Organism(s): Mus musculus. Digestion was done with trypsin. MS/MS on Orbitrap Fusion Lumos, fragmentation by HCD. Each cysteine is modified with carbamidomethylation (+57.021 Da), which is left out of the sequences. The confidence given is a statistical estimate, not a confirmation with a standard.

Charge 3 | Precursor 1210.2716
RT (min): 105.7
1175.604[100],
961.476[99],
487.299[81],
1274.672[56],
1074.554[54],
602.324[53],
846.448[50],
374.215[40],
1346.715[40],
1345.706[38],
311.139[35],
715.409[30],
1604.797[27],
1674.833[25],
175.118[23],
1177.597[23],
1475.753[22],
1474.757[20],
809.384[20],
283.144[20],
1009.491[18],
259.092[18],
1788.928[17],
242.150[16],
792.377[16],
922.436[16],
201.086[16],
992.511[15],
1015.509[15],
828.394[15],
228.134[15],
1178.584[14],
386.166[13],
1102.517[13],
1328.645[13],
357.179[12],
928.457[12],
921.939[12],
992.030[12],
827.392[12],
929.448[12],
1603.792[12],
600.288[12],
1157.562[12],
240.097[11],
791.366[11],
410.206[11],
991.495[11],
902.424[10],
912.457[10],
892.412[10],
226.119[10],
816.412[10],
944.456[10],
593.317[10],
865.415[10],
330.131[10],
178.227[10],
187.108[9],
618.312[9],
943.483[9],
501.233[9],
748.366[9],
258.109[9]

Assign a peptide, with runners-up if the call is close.
YFVSSGSVTVNADSSVQLLAEEAVTLDMLDLGAAR (confidence 99%)

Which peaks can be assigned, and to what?
  175.118 y(1)
  187.108 internal VS
  201.086 internal AE
  228.134 internal VQ
  242.150 internal QL
  259.092 internal EE
  283.144 a(2)
  311.139 b(2)
  330.131 internal AEE
  374.215 y(4)
  410.206 b(3)
  487.299 y(5)
  602.324 y(6)
  715.409 y(7)
  809.384 b(8)-H2O
  827.392 b(8)
  846.448 y(8)
  944.456 y(9)-NH3
  961.476 y(9)
  1009.491 b(10)-H2O
  1074.554 y(10)
  1175.604 y(11)
  1274.672 y(12)
  1345.706 y(13)
  1346.715 y(13) isotope
  1474.757 y(14)
  1475.753 y(14) isotope
  1603.792 y(15)
  1674.833 y(16)